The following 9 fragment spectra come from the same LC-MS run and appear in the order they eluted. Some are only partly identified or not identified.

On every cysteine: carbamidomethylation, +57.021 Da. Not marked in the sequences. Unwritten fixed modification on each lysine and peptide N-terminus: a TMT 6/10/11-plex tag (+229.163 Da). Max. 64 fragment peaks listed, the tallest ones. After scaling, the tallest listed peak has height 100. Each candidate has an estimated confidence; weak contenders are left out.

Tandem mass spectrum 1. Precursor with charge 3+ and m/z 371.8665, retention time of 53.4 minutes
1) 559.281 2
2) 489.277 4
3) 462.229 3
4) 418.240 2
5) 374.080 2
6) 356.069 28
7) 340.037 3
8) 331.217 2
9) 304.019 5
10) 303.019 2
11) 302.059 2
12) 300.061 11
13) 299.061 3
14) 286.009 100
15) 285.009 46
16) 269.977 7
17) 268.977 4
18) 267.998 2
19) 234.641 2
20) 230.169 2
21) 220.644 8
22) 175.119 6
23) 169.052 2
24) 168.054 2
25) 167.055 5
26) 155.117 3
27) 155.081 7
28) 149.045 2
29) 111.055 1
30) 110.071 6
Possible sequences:
#1 THSPGTER - fairly high
Precursor mass error: -0.0 ppm | Intensity explained: 8% | Protein match: non-specific serine/threonine protein kinase (CHLRE_02g107800v5, A0A2K3E2S1) | Protein positions: 841-848 | Organism: Chlamydomonas reinhardtii
Fragment matches:
175.119  y(1) +R
462.229  y(4) +GTE
559.281  y(5) +P
331.217  b(1) +T
234.641  b(2)^2 +H
110.071  immonium H
230.169  tag ion

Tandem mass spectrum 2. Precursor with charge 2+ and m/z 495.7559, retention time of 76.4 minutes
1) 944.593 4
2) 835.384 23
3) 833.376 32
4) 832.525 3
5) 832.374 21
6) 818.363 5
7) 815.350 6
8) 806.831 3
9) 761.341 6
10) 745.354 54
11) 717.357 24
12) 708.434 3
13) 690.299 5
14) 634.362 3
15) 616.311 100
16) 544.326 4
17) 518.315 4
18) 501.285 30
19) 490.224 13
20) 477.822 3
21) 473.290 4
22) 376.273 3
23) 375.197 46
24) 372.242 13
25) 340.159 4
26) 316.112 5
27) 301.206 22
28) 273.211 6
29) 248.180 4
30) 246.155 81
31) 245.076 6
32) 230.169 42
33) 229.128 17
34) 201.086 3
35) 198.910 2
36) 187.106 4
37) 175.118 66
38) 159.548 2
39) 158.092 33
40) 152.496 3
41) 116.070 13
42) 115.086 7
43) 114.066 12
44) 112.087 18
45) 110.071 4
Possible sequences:
#1 AAEDEAR - fairly high
Precursor mass error: -0.8 ppm | Intensity explained: 77%
Fragment matches:
175.118  y(1) +R
246.155  y(2) +A
375.197  y(3) +E
490.224  y(4) +D
690.299  y(6) +AE
301.206  b(1) +A
372.242  b(2) +A
501.285  b(3) +E
616.311  b(4) +D
745.354  b(5) +E
158.092  y(1)-17
229.128  y(2)-17
273.211  a(1)
473.290  a(3)
717.357  a(5)
201.086  internal AE
245.076  internal ED
316.112  internal AED
112.087  immonium R-17
230.169  tag ion

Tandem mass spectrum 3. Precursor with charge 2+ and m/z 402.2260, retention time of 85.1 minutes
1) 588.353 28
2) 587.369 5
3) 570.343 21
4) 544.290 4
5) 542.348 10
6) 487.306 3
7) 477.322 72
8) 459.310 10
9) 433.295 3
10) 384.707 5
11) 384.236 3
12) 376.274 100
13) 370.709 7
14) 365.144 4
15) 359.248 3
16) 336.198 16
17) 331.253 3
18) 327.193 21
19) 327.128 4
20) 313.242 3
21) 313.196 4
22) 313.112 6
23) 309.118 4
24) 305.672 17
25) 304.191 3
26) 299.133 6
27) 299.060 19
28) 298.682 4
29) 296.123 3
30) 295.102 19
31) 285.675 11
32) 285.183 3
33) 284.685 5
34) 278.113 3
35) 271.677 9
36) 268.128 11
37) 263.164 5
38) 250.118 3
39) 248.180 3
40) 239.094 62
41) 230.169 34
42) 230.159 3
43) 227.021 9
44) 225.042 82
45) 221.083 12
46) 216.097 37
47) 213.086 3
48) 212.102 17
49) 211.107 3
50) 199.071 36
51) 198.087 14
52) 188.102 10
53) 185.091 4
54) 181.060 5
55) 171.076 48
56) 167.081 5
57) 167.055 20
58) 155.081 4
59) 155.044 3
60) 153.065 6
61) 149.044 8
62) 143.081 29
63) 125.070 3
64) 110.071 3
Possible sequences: no reliable match

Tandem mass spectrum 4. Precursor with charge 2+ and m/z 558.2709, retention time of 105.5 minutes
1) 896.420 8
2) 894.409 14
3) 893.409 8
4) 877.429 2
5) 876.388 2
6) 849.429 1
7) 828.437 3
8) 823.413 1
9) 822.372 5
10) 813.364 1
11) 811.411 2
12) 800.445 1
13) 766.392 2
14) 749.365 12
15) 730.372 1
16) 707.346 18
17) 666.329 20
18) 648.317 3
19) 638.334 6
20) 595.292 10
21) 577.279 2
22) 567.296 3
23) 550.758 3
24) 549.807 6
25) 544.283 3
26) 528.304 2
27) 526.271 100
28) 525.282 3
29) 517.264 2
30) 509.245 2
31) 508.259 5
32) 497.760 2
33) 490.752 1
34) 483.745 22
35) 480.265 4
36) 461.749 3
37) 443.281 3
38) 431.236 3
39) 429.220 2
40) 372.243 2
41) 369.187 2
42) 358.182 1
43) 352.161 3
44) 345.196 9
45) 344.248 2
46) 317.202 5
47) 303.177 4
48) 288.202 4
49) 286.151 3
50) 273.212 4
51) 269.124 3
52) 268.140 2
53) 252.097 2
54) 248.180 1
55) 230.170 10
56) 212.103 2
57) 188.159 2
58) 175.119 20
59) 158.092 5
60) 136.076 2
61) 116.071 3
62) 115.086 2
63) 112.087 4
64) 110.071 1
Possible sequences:
#1 DYSAM(ox)QR - fairly high
Precursor mass error: -0.7 ppm | Intensity explained: 65% | Protein match: EF-hand domain-containing protein (CHLRE_13g562800v5, A0A2K3CZ36) | Protein positions: 913-919 | Organism: Chlamydomonas reinhardtii
Fragment matches:
175.119  y(1) +R
303.177  y(2) +Q
345.196  b(1) +D
508.259  b(2) +Y
595.292  b(3) +S
666.329  b(4) +A
813.364  b(5) +M(ox)
158.092  y(1)-17
286.151  y(2)-17
544.283  y(5)-64
707.346  y(6)-64
577.279  b(3)-18
648.317  b(4)-18
749.365  b(5)-64
877.429  b(6)-64
317.202  a(1)
480.265  a(2)
567.296  a(3)
638.334  a(4)
526.271  p-64^2
112.087  immonium R-17
136.076  immonium Y
230.170  tag ion

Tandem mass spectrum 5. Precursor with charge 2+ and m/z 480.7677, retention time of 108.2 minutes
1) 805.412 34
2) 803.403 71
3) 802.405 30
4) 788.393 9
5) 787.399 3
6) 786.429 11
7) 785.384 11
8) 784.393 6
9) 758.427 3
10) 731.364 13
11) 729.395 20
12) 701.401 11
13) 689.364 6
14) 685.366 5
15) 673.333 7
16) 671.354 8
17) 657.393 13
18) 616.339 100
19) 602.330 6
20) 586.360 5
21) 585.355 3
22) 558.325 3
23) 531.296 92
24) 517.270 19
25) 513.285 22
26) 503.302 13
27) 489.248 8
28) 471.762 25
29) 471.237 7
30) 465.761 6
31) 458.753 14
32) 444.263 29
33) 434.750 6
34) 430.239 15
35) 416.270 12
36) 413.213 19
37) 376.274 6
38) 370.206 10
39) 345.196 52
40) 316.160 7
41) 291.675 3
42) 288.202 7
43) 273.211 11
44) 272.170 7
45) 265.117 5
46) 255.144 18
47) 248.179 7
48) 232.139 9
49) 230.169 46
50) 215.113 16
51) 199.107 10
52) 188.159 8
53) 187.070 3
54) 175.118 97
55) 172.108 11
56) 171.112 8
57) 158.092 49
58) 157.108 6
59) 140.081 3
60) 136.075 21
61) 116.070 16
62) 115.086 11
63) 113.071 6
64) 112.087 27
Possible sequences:
#1 DVSPTGR - medium
Fragment matches:
175.118  y(1) +R
232.139  y(2) +G
430.239  y(4) +PT
517.270  y(5) +S
616.339  y(6) +V
345.196  b(1) +D
444.263  b(2) +V
531.296  b(3) +S
729.395  b(5) +PT
157.108  y(1)-18
158.092  y(1)-17
215.113  y(2)-17
316.160  y(3)-17
413.213  y(4)-17
513.285  b(3)-18
416.270  a(2)
503.302  a(3)
701.401  a(5)
471.762  p-18^2
171.112  internal PT-28
199.107  internal PT
112.087  immonium R-17
230.169  tag ion

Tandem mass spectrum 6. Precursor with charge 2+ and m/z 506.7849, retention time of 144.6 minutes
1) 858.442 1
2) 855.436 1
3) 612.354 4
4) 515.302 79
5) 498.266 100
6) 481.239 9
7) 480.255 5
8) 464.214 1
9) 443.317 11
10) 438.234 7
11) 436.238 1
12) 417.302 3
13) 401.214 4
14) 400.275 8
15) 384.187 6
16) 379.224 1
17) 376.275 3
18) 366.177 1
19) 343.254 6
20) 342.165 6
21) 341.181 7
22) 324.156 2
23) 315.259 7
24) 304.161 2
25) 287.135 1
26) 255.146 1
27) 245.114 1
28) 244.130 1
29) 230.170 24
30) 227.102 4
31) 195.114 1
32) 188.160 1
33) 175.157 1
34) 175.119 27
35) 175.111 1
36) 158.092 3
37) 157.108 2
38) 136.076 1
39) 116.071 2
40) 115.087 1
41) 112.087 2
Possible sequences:
#1 IGDPPER - fairly high
Precursor mass error: +0.0 ppm | Intensity explained: 84% | Protein match: Cyclic nucleotide-binding domain-containing protein (CHLRE_16g674550v5, A0A2K3CVH6) | Protein positions: 392-398 | Organism: Chlamydomonas reinhardtii
Fragment matches:
175.119  y(1) +R
304.161  y(2) +E
401.214  y(3) +P
498.266  y(4) +P
343.254  b(1) +I
400.275  b(2) +G
515.302  b(3) +D
612.354  b(4) +P
157.108  y(1)-18
158.092  y(1)-17
287.135  y(2)-17
384.187  y(3)-17
480.255  y(4)-18
481.239  y(4)-17
315.259  a(1)
195.114  internal PP
227.102  internal PE
324.156  internal PPE
112.087  immonium R-17
230.170  tag ion

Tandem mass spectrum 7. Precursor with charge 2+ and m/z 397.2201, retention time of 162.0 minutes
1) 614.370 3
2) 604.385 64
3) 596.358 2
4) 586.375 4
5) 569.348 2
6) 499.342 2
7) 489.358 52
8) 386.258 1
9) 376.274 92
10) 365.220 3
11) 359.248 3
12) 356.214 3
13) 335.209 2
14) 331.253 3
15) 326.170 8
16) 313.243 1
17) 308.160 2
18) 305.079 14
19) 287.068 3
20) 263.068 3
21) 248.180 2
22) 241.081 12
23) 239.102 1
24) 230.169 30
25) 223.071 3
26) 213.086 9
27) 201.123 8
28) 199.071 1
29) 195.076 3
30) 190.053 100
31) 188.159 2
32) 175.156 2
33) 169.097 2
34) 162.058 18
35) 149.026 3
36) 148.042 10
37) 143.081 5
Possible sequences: not identified

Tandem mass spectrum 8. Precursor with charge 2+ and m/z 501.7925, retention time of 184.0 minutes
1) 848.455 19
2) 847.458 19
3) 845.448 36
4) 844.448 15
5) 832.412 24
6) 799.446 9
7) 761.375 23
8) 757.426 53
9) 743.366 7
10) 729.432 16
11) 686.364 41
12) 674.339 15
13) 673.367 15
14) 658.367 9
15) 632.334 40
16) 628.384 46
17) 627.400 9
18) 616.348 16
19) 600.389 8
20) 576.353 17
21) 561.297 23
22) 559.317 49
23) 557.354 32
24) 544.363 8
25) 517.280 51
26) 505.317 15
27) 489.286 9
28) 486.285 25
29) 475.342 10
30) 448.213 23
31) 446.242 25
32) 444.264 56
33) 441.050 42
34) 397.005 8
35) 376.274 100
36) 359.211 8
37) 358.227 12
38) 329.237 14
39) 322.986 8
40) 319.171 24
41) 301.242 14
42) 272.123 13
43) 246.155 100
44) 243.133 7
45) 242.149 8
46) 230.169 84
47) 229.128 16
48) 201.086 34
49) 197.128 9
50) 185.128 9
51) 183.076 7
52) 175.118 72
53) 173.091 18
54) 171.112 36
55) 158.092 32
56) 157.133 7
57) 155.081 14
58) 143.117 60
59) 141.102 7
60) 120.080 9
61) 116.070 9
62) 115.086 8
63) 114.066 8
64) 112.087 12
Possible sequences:
#1 VDLAEAR - medium
Fragment matches:
175.118  y(1) +R
246.155  y(2) +A
559.317  y(5) +LAE
674.339  y(6) +D
329.237  b(1) +V
444.264  b(2) +D
628.384  b(4) +LA
757.426  b(5) +E
158.092  y(1)-17
229.128  y(2)-17
301.242  a(1)
600.389  a(4)
729.432  a(5)
272.123  internal AEA
112.087  immonium R-17
230.169  tag ion

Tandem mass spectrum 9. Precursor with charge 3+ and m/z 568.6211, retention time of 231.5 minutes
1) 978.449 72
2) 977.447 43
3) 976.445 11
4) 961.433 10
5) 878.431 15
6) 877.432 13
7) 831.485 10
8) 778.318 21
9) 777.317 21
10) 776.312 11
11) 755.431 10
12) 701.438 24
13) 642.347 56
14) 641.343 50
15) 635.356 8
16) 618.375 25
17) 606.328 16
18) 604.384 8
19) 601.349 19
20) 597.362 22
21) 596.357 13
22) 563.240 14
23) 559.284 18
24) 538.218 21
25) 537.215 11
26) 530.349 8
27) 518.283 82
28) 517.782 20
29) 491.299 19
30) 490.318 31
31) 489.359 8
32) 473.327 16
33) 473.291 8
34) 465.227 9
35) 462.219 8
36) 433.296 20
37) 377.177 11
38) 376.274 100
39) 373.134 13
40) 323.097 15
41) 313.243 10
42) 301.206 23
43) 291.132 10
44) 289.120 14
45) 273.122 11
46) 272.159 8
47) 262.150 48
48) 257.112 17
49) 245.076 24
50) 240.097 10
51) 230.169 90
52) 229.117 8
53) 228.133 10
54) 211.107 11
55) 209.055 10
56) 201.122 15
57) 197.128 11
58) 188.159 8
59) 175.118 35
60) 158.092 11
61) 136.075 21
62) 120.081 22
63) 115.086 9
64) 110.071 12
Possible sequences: none found

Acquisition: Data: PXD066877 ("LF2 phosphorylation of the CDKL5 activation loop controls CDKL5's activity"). Sample source (organism): Chlamydomonas reinhardtii. Recorded for this sample: method: TMT 6-plex, Q Exactive Plus. The proteins underwent trypsin digestion. The peptide ions were fragmented by HCD.